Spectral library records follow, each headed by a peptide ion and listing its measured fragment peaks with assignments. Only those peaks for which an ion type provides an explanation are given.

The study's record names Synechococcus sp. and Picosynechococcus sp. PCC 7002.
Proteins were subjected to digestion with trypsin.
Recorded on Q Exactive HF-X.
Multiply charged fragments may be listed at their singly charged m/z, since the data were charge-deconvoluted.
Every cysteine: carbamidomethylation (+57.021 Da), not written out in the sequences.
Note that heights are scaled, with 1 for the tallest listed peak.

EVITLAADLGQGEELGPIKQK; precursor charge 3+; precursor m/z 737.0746
201.123|1.00 "a2"
211.107|0.15 "b2-H2O"
215.139|0.32 "internal-IT"
229.118|0.63 "b2"
257.161|0.05 "y2-H2O"
258.108|0.19 "internal-AAD"
258.144|0.08 "y2-NH3"
275.171|0.10 "y2"
286.174|0.08 "internal-TLA"
324.191|0.13 "b3-H2O"
342.200|0.16 "b3"
357.213|0.05 "internal-TLAA"
371.190|0.09 "internal-LAAD"
403.266|0.20 "y3"
425.238|0.38 "b4-H2O"
443.251|0.05 "b4"
613.402|0.11 "y5"
642.348|0.14 "y12++"
670.422|0.30 "y6"
783.514|0.14 "y7"
818.932|0.05 "y16-NH3++"
912.548|0.08 "y8"
1098.614|0.47 "y10"
1209.633|0.05 "y11-NH3"
1226.663|0.09 "y11"
1283.693|0.53 "y12"
1396.778|0.24 "y13"
1511.803|0.32 "y14"
1582.843|0.43 "y15"
1653.875|0.68 "y16"
1766.958|0.38 "y17"
1868.007|0.47 "y18"
1981.084|0.22 "y19"
Confidence: near certain, 99%

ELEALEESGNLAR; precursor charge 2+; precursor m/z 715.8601
215.139|0.49 "a2"
225.122|0.26 "b2-H2O"
243.134|0.44 "b2"
354.161|0.53 "b3-H2O"
372.173|0.21 "b3"
425.203|0.17 "b4-H2O"
473.283|0.19 "y4"
530.308|0.18 "y5"
617.333|0.32 "y6"
746.380|0.48 "y7"
857.406|0.15 "y8-H2O"
875.418|1.00 "y8"
988.497|0.54 "y9"
1059.537|0.30 "y10"
1188.583|0.19 "y11"
Confidence: near certain, 99%

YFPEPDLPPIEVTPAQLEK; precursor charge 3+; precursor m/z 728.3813
201.124|0.29 "internal-VT"
211.144|0.15 "internal-LP"
213.086|0.31 "internal-PD"
215.139|0.20 "internal-IE-CO"
225.124|0.11 "internal-IE-H2O"
227.102|0.33 "internal-PE"
243.134|0.11 "internal-IE"
283.144|0.54 "a2"
297.156|0.27 "internal-PAQ"
311.137|0.18 "b2"
326.172|0.30 "internal-PDL"
340.188|0.11 "internal-PIE"
343.197|0.21 "y6++"
389.237|0.10 "y3"
437.240|0.42 "internal-PPIE"
537.238|0.10 "b4"
552.260|0.42 "internal-PEPDL"
649.316|0.16 "internal-PEPDLP"
661.367|0.28 "y12++"
685.383|1.00 "y6"
786.433|0.47 "y7"
862.397|0.52 "b7"
885.499|0.37 "y8"
1014.541|0.41 "y9"
1127.636|0.15 "y10"
1321.728|0.18 "y12"
Confidence: near certain, 99%

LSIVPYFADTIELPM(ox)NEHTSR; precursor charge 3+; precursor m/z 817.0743
201.123|0.27 "b2"
215.138|0.11 "internal-TI"
233.127|0.27 "internal-PY-CO"
261.122|0.37 "internal-PY"
282.180|0.05 "internal-SIV-H2O"
296.196|1.00 "b3-H2O"
300.191|0.10 "internal-SIV"
314.205|0.46 "b3"
363.198|0.08 "y3"
385.280|0.13 "a4"
408.191|0.16 "internal-PYF"
413.278|0.06 "b4"
435.185|0.06 "internal-FADT"
479.224|0.08 "internal-PYFA"
494.211|0.11 "y8++"
500.255|0.09 "y4"
594.252|0.24 "internal-PYFAD"
743.350|0.06 "y6"
923.426|0.58 "y8-CH4SO"
987.428|0.84 "y8"
1100.505|0.23 "y9"
1229.545|0.36 "y10"
1342.619|0.13 "y11"
1443.662|0.07 "y12"
1558.697|0.08 "y13"
1629.750|0.07 "y14"
2036.925|0.23 "y17"
Confidence: near certain, 99%

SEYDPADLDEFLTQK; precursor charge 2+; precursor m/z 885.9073
213.086|0.09 "internal-DP"
215.139|0.14 "internal-LT"
217.082|0.99 "b2"
251.104|0.04 "internal-YD-CO"
258.145|0.05 "y2-NH3"
275.171|0.08 "y2"
279.097|0.19 "internal-YD"
284.124|0.35 "internal-DPA"
376.216|0.24 "y3"
380.144|0.06 "b3"
489.303|0.08 "y4"
495.174|0.11 "b4"
512.235|0.12 "internal-PADLD"
636.371|0.18 "y5"
765.418|0.06 "y6"
880.440|0.23 "y7"
993.519|0.15 "y8"
1108.543|0.31 "y9"
1179.575|0.13 "y10"
1276.643|1.00 "y11"
1391.655|0.12 "y12"
Confidence: near certain, 99%

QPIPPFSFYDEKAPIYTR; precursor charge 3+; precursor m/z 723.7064
208.108|0.30 "b2-H2O"
209.091|0.07 "b2-NH3"
279.098|0.06 "internal-YD"
321.189|0.10 "b3-H2O"
325.187|0.11 "y5++"
339.202|0.07 "b3"
439.227|0.09 "y3"
649.366|1.00 "y5"
720.402|0.46 "y6"
848.497|0.09 "y7"
977.548|0.11 "y8"
1092.577|0.11 "y9"
1174.549|0.13 "b10-H2O"
1255.618|0.09 "y10"
1733.857|0.24 "y14"
1830.893|0.48 "y15"
Confidence: near certain, 99%